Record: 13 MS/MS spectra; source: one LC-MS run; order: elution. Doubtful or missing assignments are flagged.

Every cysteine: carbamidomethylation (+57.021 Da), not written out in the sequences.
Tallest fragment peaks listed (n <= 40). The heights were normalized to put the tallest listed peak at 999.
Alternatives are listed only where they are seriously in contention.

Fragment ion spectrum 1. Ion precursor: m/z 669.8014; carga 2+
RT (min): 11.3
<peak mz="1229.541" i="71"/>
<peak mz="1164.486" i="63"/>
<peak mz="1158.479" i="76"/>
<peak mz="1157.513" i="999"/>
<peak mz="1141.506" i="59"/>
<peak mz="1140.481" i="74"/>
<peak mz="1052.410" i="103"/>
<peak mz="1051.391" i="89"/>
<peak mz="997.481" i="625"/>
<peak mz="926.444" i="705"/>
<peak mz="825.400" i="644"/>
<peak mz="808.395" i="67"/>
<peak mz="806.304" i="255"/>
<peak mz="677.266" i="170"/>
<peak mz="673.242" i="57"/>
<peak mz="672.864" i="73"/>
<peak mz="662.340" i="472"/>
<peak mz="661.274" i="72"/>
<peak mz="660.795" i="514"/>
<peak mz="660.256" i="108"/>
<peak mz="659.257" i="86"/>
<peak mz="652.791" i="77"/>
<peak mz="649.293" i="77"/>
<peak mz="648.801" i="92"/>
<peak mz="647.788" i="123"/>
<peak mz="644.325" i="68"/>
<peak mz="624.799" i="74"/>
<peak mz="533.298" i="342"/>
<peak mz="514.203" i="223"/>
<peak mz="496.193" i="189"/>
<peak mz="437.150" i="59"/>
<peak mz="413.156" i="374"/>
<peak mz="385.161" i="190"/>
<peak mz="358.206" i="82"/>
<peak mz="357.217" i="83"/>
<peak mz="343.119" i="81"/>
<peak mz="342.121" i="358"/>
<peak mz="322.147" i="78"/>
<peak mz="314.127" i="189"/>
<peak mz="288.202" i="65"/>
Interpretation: unidentified

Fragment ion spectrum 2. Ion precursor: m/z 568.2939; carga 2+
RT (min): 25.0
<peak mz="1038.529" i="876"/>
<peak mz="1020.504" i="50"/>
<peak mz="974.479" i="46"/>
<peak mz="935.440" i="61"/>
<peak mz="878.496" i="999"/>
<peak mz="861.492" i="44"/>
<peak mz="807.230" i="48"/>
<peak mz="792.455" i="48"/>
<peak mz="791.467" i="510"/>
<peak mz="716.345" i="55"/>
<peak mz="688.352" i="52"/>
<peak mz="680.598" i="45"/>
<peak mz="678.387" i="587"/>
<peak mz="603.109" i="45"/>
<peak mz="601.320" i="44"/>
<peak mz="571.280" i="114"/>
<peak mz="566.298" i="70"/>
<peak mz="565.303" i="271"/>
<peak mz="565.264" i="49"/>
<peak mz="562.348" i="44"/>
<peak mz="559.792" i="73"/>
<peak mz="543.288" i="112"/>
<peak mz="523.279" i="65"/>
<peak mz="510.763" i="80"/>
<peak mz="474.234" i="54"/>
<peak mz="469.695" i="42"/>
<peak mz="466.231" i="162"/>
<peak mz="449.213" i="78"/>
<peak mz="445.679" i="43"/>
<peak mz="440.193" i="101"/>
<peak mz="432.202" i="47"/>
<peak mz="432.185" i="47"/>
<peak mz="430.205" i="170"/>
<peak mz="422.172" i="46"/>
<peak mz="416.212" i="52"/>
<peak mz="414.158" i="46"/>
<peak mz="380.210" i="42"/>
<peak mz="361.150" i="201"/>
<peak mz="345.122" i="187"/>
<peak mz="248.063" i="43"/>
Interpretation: PCSLLVYQR
Match confidence: 0.99
Precursor error: -10.8 ppm
Assigned peaks: {"466.231": "y3", "565.303": "y4", "678.387": "y5", "791.467": "y6", "878.496": "y7", "1038.529": "y8", "345.122": "b3", "571.280": "b5", "449.213": "y3-NH3", "1020.504": "y8-H2O", "510.763": "y8-H2O 2+", "440.193": "b4-H2O", "543.288": "a5", "361.150": "internal CSL", "474.234": "internal CSLL"}

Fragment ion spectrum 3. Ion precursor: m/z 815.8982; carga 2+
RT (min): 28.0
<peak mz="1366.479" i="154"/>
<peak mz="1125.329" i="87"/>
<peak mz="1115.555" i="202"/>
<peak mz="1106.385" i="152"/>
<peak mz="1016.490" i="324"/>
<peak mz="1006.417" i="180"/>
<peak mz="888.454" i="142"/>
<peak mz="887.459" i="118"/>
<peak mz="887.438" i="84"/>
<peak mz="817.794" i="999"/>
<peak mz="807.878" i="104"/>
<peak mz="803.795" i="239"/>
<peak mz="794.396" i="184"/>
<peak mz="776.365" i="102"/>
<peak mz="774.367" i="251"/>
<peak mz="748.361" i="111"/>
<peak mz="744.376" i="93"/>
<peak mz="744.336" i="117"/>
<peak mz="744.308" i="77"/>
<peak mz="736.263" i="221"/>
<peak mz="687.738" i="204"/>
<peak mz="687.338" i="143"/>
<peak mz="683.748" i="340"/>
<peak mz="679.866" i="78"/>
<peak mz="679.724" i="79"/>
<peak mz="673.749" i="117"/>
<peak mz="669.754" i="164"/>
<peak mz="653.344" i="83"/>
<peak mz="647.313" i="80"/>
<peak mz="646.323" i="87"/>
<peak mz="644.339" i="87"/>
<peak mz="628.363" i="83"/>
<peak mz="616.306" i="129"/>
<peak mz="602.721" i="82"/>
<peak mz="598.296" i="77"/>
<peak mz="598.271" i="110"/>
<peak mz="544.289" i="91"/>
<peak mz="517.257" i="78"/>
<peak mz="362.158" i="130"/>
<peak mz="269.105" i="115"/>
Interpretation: TNEK(carb)VELQELNDR
Match confidence: 0.35
Runners-up: (carb)-TNEKVELQELNDR (prob. 0.05)
Localization is not certain.
Assigned peaks for the first candidate: {"774.367": "y6", "887.459": "y7", "1016.490": "y8", "1115.555": "y9", "744.336": "b6", "598.271": "b5-NH3"}

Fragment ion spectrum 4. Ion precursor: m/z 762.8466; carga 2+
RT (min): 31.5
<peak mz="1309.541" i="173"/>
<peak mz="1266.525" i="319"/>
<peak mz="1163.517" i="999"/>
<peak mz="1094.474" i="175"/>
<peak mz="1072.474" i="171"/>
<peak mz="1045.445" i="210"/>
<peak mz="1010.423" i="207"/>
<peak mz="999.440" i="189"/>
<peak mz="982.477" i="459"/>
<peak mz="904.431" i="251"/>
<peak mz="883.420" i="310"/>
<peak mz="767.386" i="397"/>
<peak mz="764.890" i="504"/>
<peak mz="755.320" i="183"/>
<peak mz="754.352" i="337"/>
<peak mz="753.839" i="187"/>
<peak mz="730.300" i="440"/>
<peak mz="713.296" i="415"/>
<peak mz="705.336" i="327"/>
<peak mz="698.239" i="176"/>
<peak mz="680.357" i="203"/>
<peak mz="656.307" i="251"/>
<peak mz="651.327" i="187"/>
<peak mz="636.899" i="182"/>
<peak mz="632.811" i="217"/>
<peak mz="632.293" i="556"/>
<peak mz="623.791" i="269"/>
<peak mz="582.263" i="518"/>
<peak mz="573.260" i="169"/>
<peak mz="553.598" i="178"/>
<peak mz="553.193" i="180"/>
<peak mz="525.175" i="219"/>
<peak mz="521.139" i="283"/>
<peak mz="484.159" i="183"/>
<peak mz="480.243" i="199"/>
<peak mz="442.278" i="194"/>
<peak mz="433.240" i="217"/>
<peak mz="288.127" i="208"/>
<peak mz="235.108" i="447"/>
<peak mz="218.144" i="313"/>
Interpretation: DFVGDSHSSIFDAK
Match confidence: 0.85
Precursor error: -6.9 ppm
Termini: one end was not made by the enzyme
Assigned peaks: {"218.144": "y2", "480.243": "y4", "680.357": "y6", "767.386": "y7", "904.431": "y8", "1163.517": "y11", "582.263": "y11 2+", "705.336": "y13 2+", "1045.445": "b10", "573.260": "y11-H2O 2+", "235.108": "a2", "753.839": "precursor-H2O 2+"}

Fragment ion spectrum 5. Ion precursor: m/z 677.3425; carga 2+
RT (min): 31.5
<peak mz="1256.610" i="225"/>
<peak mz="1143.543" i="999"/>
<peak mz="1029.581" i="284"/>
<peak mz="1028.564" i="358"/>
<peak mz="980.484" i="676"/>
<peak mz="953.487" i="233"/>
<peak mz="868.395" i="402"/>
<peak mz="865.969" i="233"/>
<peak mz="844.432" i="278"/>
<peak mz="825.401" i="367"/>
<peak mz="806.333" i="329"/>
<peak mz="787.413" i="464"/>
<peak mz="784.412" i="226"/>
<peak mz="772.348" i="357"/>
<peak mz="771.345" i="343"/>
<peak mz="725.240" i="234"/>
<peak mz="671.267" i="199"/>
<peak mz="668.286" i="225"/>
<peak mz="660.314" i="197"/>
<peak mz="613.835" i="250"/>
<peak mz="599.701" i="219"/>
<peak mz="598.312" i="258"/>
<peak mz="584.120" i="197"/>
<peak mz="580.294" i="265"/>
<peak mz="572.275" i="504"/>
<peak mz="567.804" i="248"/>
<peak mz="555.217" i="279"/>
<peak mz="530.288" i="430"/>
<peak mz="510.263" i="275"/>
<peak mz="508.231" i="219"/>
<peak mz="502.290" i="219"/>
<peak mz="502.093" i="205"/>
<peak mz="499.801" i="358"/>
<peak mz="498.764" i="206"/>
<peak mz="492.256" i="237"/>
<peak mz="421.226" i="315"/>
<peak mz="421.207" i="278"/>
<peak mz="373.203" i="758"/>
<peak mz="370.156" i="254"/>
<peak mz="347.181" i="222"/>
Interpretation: PIYGVQWHPEK
Match confidence: 0.99
Precursor error: -12.8 ppm
Termini: one end was not made by the enzyme
Assigned peaks: {"373.203": "y3", "510.263": "y4", "980.484": "y8", "1143.543": "y9", "572.275": "y9 2+", "1256.610": "y10", "530.288": "b5", "844.432": "b7", "492.256": "y4-H2O"}

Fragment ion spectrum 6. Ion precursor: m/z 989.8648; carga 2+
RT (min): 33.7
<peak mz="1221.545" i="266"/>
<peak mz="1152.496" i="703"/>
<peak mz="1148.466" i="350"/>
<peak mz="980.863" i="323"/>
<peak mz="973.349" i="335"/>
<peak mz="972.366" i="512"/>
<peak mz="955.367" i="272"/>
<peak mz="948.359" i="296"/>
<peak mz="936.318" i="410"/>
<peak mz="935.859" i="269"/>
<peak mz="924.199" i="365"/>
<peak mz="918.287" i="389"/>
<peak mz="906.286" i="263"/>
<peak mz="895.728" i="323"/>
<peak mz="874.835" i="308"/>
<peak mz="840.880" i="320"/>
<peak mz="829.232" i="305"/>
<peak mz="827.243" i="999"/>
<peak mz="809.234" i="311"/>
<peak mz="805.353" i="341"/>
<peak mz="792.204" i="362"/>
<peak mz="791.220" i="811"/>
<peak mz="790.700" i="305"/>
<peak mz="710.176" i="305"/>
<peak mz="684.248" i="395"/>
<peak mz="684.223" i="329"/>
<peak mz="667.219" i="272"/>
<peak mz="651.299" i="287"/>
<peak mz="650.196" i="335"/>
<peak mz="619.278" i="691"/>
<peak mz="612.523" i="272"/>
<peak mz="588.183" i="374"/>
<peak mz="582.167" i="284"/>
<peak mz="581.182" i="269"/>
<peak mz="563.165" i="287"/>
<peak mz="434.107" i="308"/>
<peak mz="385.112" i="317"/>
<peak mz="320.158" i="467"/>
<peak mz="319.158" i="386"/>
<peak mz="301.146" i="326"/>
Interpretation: ACCSTSCPSYWWNGDK
Match confidence: 0.80
Assigned peaks: {"319.158": "y3", "619.278": "y5", "805.353": "y6", "1152.496": "y9", "667.219": "b6", "827.243": "b7", "301.146": "y3-H2O", "809.234": "b7-H2O", "906.286": "b8-H2O", "980.863": "precursor-H2O 2+"}

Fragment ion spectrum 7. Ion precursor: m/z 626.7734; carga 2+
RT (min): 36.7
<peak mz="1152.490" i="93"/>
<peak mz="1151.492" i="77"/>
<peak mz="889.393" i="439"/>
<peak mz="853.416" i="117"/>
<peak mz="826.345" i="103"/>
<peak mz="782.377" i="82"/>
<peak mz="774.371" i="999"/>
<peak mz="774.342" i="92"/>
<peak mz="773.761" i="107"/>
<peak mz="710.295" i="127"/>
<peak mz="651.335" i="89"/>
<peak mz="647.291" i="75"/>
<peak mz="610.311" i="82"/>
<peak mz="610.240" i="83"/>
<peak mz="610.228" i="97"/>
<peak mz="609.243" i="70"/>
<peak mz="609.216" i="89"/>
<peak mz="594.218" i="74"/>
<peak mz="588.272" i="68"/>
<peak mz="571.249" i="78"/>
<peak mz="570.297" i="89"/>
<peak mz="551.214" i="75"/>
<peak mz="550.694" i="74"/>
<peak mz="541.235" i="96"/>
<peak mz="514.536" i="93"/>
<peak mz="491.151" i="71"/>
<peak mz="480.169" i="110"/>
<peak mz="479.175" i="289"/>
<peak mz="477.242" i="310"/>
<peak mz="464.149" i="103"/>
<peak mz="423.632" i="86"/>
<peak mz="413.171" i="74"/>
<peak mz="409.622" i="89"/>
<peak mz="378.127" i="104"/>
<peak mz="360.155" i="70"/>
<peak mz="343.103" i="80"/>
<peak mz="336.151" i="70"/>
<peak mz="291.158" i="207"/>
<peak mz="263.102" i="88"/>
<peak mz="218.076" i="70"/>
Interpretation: TN(deam)FDPAEWGSK
Match confidence: 0.80
Assigned peaks: {"477.242": "y4", "774.371": "y7", "889.393": "y8", "1151.492": "y10", "479.175": "b4", "588.272": "y5-H2O", "336.151": "a3", "263.102": "internal N(deam)F", "360.155": "internal FDP", "378.127": "internal N(deam)FD", "541.235": "internal PAEWG", "1152.490": "y10 13C"}

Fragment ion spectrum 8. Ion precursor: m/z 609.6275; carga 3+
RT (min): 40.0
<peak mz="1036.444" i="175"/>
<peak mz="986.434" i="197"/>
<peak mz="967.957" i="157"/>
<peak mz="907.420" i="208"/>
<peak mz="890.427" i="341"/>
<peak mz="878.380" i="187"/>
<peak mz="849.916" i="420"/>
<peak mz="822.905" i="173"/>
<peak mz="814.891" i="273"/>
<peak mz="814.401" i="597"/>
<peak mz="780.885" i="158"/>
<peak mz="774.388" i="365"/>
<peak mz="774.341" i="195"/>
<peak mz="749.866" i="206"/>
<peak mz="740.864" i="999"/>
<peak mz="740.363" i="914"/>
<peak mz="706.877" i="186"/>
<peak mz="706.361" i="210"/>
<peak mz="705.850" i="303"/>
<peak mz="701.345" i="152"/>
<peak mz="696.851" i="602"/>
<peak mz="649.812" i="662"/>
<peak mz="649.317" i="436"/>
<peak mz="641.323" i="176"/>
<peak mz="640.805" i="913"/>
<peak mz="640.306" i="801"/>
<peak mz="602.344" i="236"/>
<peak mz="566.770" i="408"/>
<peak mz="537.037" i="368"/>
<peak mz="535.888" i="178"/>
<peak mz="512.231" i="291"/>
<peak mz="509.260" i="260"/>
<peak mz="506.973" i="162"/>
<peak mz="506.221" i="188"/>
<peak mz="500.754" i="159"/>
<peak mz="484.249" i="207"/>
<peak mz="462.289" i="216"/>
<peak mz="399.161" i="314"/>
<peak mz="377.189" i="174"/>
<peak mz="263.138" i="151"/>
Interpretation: none found

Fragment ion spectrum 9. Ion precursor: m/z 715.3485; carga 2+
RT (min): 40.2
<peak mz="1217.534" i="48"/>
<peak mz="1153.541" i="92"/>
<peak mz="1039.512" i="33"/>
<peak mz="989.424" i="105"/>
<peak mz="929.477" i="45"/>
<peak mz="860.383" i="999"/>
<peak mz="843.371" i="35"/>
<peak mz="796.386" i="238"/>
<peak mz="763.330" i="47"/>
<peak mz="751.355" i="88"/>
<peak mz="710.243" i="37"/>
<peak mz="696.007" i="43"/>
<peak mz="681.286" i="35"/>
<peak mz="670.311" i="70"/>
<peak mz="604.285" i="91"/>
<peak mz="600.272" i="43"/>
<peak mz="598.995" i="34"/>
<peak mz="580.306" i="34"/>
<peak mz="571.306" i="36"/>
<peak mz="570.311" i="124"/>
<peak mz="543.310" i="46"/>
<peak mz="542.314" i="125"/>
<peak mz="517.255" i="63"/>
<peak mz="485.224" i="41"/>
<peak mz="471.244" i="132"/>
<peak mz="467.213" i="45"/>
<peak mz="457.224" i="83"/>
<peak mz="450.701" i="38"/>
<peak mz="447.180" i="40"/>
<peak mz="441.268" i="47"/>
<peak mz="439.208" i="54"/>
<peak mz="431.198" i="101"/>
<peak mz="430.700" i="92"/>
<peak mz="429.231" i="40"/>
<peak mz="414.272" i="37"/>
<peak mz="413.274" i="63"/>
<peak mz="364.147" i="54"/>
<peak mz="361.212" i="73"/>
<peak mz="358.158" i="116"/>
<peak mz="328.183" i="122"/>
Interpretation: LVDLEPGT(-h2o)M(ox)DSVR
Match confidence: 0.50
Runners-up: LVDLEPGTM(ox)D(-h2o)SVR (prob. 0.35)
Localization is not certain.
Assigned peaks for the first candidate: {"361.212": "y3", "763.330": "y7", "860.383": "y8", "430.700": "y8 2+", "989.424": "y9", "1217.534": "y11", "328.183": "b3", "441.268": "b4", "570.311": "b5", "796.386": "y8-CH4SO", "843.371": "y8-NH3", "1153.541": "y11-CH4SO", "600.272": "y11-H2O 2+", "413.274": "a4", "542.314": "a5", "358.158": "internal DLE", "457.224": "internal VDLE", "431.198": "y8 2+ 13C"}

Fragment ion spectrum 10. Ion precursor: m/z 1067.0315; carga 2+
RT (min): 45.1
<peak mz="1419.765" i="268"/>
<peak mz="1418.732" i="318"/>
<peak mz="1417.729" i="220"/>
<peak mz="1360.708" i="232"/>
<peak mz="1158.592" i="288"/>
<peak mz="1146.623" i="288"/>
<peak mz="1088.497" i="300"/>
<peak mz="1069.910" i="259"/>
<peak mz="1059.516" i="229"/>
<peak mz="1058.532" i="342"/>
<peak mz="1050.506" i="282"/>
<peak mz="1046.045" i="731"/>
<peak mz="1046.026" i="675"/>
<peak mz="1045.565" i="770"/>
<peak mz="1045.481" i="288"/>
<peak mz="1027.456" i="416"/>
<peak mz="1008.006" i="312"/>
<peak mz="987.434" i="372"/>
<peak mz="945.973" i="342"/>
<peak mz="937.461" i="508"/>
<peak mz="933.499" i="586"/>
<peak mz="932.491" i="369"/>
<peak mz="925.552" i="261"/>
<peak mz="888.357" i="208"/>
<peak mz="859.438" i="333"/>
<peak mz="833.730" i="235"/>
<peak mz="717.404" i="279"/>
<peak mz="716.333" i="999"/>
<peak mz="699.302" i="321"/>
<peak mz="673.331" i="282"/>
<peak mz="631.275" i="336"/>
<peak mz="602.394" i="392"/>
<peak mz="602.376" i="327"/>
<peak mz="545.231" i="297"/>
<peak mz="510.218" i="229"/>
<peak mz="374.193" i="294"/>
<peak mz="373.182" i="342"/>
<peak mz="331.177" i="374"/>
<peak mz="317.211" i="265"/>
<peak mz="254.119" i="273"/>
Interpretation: MIQDGK(carb)GDVTITNDGATILK
Match confidence: 0.40
Assigned peaks: {"602.394": "y6", "717.404": "y7", "932.491": "y9", "1045.565": "y10", "1146.623": "y11", "1360.708": "y13", "1417.729": "y14", "373.182": "b3", "545.231": "b5", "716.333": "b6", "987.434": "b9", "1088.497": "b10", "937.461": "b18 2+", "699.302": "b6-NH3", "1058.532": "precursor-NH3 2+", "1418.732": "y14 13C"}

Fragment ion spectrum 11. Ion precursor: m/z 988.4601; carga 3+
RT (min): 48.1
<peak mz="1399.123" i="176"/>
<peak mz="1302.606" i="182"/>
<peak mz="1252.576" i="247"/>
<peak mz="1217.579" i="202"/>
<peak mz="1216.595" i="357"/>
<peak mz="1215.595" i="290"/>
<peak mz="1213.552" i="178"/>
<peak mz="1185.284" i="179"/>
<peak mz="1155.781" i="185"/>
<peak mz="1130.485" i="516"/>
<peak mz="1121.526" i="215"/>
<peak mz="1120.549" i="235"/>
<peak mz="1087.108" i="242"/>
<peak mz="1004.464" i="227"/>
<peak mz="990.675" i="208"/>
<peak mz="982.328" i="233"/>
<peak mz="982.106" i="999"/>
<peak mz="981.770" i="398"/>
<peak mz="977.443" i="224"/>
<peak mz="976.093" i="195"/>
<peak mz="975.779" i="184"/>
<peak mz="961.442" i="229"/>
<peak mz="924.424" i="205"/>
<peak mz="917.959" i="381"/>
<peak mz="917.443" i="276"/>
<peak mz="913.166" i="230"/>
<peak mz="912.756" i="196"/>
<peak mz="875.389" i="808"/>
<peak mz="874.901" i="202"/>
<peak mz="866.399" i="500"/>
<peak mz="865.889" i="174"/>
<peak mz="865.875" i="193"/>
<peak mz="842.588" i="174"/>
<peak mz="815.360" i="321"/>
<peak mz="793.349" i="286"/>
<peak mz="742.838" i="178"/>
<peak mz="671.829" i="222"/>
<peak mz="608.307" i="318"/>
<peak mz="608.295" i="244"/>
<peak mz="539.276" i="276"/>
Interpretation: TQGQKT(ph)PPPDPVGTYTPECALALNEAK
Match confidence: 0.20
Runners-up: T(ph)QGQKTPPPDPVGTYTPECALALNEAK (prob. 0.10)
Localization is not certain.
Assigned peaks for the first candidate: {"1215.595": "y11", "608.307": "y11 2+", "917.443": "y17 2+", "1120.549": "y21 2+", "1130.485": "b10", "742.838": "b14 2+", "874.901": "b16 2+", "815.360": "b15-H2O 2+", "865.889": "b16-H2O 2+", "866.399": "b16-NH3 2+", "1216.595": "y11 13C"}

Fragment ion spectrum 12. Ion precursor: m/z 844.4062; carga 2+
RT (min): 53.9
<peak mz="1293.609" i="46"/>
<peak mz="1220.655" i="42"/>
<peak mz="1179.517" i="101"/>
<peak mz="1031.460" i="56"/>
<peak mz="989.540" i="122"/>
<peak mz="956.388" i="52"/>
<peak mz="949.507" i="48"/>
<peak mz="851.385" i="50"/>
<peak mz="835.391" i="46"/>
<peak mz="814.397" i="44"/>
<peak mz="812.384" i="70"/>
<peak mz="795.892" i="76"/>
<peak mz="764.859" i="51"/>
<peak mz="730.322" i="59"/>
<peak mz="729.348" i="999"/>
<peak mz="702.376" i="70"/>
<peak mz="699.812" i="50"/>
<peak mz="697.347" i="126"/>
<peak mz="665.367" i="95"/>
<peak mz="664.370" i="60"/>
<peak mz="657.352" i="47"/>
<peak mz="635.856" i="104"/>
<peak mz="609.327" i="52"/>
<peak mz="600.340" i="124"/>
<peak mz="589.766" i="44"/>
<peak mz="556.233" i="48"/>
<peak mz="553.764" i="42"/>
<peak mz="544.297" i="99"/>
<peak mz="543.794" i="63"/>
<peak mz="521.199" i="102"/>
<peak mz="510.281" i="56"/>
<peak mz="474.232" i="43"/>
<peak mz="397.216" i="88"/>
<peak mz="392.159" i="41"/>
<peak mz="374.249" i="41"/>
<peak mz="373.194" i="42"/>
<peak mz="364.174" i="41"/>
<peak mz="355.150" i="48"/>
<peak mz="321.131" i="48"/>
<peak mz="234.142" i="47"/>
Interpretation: PPVLDSDGSYFLYSK
Match confidence: 0.65
Assigned peaks: {"234.142": "y2", "397.216": "y3", "657.352": "y5", "795.892": "y14 2+", "609.327": "b6", "1031.460": "b10", "474.232": "y8-NH3 2+"}

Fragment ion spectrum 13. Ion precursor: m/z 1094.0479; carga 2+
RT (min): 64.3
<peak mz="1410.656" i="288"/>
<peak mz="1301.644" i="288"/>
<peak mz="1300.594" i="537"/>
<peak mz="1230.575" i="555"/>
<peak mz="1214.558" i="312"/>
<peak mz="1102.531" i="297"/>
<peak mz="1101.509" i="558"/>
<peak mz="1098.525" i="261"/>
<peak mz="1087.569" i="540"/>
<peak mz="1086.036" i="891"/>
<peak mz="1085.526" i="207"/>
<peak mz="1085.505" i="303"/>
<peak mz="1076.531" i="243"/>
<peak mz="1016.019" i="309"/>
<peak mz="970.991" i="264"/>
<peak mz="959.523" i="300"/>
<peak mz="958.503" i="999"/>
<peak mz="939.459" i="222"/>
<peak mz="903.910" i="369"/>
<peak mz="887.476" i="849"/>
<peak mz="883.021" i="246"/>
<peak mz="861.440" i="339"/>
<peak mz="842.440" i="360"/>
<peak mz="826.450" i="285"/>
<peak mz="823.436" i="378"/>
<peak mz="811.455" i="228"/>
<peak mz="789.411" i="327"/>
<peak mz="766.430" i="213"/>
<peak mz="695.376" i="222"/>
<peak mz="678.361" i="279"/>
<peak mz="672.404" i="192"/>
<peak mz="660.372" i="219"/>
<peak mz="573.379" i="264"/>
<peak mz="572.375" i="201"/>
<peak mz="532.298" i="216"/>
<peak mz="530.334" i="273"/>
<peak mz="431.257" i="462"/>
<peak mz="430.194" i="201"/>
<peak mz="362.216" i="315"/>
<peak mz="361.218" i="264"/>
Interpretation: VFLLGEEVAQYDGAYK(carb)VSR
Match confidence: 0.35
Assigned peaks: {"361.218": "y3", "695.376": "y5", "766.430": "y6", "823.436": "y7", "970.991": "y17 2+", "530.334": "b5", "887.476": "b8", "678.361": "y5-NH3", "1085.526": "precursor-NH3 2+"}

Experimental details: The sample: organism: Macaca fascicularis; material: sperm. Protein cleavage by trypsin. Which instrument? timsTOF Pro.